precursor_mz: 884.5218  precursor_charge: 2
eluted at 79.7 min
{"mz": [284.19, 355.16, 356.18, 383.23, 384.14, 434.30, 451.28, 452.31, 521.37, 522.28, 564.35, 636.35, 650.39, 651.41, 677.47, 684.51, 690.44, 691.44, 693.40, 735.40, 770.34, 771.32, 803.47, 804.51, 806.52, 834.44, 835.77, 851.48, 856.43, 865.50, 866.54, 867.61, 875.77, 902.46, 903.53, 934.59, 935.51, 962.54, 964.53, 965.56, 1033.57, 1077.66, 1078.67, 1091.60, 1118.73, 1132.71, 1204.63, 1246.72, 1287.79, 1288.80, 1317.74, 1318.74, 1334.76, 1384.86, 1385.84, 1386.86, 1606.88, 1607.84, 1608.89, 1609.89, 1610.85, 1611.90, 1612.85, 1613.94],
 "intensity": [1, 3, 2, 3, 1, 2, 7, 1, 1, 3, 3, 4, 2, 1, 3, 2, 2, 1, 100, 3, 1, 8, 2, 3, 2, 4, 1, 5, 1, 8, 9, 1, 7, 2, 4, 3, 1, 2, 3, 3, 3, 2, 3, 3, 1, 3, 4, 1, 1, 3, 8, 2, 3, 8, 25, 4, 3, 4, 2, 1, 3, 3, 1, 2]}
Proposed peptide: (+304.21)-ESDVVQELLK(+304.21)
Confidence: confident, 99%
Chemical formula: C66[13C]14H136N14[15N]4O25; Calculated monoisotopic mass: 1767.0275 Da; Share of listed intensity explained: 19%; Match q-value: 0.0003; Protein's organism: Homo sapiens; Precursor neutral mass: 1767.029 Da
Labelled peaks: y1 at 451.28, y1 13C at 452.31, y2 at 564.35, b3 at 636.35, y3 at 677.47, b4 at 735.40, y4 at 806.52, b5 at 834.44, y5 at 934.59, y5 13C at 935.51, b6 at 962.54, y6 at 1033.57, b7 at 1091.60, y7 at 1132.71, b8 at 1204.63, b9 at 1317.74, b9 13C at 1318.74, y9 at 1334.76

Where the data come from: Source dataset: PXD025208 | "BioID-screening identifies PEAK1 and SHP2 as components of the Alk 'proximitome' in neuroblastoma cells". Species: Homo sapiens. The study used BioID proximity labelling to identify proteins near the receptor tyrosine kinase ALK in neuroblastoma cells. Cells expressing inducible ALK-BirA* fusions were stimulated with ALKAL ligands with or without the ALK inhibitor lorlatinib. Biotinylated proteins were pulled down and quantified by TMT multiplexing. Sample details: strain: neuroblastoma cell line expressing inducible ALK-BirA*; material: cells; extract: streptavidin pull-down of biotinylated proteins. Protein digestion was performed with trypsin. These are CID spectra acquired on Orbitrap Fusion Lumos. Fragment tolerance: 0.5 m/z.